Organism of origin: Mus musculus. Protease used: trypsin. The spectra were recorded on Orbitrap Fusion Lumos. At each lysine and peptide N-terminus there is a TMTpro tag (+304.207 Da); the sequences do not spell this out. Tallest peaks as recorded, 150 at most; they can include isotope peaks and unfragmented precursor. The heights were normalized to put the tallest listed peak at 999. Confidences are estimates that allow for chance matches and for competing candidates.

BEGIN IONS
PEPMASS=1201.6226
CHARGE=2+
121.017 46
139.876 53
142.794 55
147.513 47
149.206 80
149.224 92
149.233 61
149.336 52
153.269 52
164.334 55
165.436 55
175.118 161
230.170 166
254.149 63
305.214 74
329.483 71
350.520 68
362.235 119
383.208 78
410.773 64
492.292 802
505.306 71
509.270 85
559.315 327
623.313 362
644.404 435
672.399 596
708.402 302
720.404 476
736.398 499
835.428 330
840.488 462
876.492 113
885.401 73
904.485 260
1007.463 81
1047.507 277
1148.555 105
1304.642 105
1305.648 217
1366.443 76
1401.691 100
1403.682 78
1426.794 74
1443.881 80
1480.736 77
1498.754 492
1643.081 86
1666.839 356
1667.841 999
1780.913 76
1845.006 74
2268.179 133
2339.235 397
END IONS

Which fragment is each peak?
175.12 -> y1+ | 492.29 -> y4+ | 720.40 -> y6+ | 835.43 -> y7+ | 1047.51 -> y9+ | 1148.56 -> y10+ | 1304.64 -> y12+ | 1401.69 -> y13+ | 1498.75 -> y14+ | 1666.84 -> y16+ | 362.24 -> b1+ | 509.27 -> b2+ | 623.31 -> b3+ | 736.40 -> b4+ | 904.49 -> b6+ | 1480.74 -> y14-H2O+ | 559.32 -> b3-CH4SO+ | 672.40 -> b4-CH4SO+ | 840.49 -> b6-CH4SO+ | 708.40 -> a4+ | 876.49 -> a6+ | 254.15 -> PGV internal | 305.21 -> intact tag

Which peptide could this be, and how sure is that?
GM[Oxidation]NLPAPPGVTPDDLDAFVR 99%

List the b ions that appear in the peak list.
b1, b2, b3, b4 and b6.

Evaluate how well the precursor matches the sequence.
The error is +1.4 ppm, given a calculated m/z of 1201.6209.

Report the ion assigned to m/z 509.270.
For m/z 509.270, the assignment is b2+: the first 2 residues (GM), charge 1+.

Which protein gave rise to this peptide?
Coiled-coil and C2 domain-containing protein 1B (Cc2d1b, Q8BRN9), residues 698 to 717.